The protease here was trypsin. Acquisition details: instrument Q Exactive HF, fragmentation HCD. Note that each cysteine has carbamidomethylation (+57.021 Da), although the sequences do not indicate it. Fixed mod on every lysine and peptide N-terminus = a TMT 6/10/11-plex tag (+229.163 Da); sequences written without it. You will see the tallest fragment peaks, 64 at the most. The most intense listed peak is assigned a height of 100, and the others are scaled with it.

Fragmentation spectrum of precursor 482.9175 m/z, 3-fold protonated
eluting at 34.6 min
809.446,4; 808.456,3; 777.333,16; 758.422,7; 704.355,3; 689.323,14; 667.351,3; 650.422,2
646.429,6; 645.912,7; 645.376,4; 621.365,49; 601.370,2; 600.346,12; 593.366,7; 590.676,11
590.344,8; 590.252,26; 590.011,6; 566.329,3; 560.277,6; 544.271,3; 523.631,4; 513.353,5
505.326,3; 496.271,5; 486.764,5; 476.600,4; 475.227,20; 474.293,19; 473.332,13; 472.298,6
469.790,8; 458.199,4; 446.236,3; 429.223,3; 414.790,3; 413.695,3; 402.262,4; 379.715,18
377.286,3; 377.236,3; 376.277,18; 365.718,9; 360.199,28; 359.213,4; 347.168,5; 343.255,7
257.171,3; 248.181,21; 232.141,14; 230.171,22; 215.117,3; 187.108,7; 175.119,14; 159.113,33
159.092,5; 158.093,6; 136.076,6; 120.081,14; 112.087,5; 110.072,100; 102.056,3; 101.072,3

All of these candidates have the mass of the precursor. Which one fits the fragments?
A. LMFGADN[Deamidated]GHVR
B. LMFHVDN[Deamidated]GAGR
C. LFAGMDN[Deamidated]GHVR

B fits best. Count of matched b and y ions: 5 for A, 14 for B and 2 for C.

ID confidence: 99%
Ions assigned: immonium H (110.07), immonium R-NH3 (112.09), immonium F (120.08), y1-NH3 (158.09), y1 (175.12), y2-NH3 (215.12), whole tag (230.17), y2 (232.14), b1 (343.26), y4 (360.20), b4^2+ (379.72), y8^2+ (413.70), y5-NH3 (458.20), b2 (474.29), y5 (475.23), b6^2+ (486.76), b7^2+ (544.27), y6 (590.25), a3 (593.37), b3 (621.37), y7 (689.32), b4 (758.42)